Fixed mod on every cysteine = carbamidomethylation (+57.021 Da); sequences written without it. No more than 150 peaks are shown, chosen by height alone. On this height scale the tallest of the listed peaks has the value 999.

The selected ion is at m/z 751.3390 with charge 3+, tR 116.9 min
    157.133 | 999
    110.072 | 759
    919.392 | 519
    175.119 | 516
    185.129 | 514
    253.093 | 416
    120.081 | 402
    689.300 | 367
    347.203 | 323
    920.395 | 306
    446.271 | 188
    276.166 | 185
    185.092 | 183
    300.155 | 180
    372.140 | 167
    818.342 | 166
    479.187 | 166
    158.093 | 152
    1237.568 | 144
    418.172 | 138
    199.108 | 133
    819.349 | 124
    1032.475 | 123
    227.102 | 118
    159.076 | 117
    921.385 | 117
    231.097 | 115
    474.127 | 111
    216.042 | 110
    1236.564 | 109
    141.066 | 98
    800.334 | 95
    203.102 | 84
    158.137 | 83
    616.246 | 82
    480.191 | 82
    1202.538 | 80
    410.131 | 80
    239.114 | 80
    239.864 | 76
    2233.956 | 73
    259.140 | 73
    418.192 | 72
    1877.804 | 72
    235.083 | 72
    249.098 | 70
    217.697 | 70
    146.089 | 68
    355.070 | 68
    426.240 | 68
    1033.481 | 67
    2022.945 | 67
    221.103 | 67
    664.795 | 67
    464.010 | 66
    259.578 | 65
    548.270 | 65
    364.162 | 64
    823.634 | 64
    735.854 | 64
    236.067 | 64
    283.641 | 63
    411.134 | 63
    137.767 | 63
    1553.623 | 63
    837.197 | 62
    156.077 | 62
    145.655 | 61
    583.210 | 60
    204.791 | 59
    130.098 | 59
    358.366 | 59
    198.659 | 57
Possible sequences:
1. IADPEHDHTGFLTEY[Phospho]VATR (confident)
Modifications: phosphorylation on Y15
Calculated mass: 2250.9947 Da
Precursor error: +0.2 ppm
Backbone bonds with an ion: 11 of 18
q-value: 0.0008
From protein: Mitogen-activated protein kinase 3 (Mapk3, Q63844)
Location: 191-209
Species: Mus musculus
Order not fixed by the main ion series: I1-A2, P4-T9, G10-F11
Peak identities: y1 +R 175.119, y2 +T 276.166, y3 +A 347.203, y4 +V 446.271, y5 +Y[Phospho] 689.300, y6 +E 818.342, y7 +T 919.392, y8 +L 1032.475, y10 +GF 1236.564, b2 +IA 185.129, b3 +D 300.155, y1-NH3 158.093, y2-NH3 259.140, y6-H2O 800.334, a2 157.133, int TG-H2O 141.066, int TG 159.076, int PE-CO 199.108, int TE-CO 203.102, int HT-H2O 221.103, int PE 227.102, int TE 231.097, int HT 239.114, int HD 253.093, int PEH 364.162, int TEY[Phospho] 474.127, int DPEH 479.187, int PEHDH 616.246, imm. H 110.072, imm. F 120.081, imm. Y(ph) 216.042, a2 13C 158.137, int DPEH 13C 480.191, y6 13C 819.349, y7 13C 920.395, y8 13C 1033.481, y10 13C 1237.568

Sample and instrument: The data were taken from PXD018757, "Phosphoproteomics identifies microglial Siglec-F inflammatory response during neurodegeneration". The sample comes from Mus musculus. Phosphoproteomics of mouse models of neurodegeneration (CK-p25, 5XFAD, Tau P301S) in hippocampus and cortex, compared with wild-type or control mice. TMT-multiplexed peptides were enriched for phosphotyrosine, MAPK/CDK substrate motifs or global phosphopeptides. Sample conditions: method: TMT labelled, phosphopeptide enrichment, LC-MS/MS; extract: phosphotyrosine enrichment. Protein digestion was performed with trypsin. Fragmented by HCD.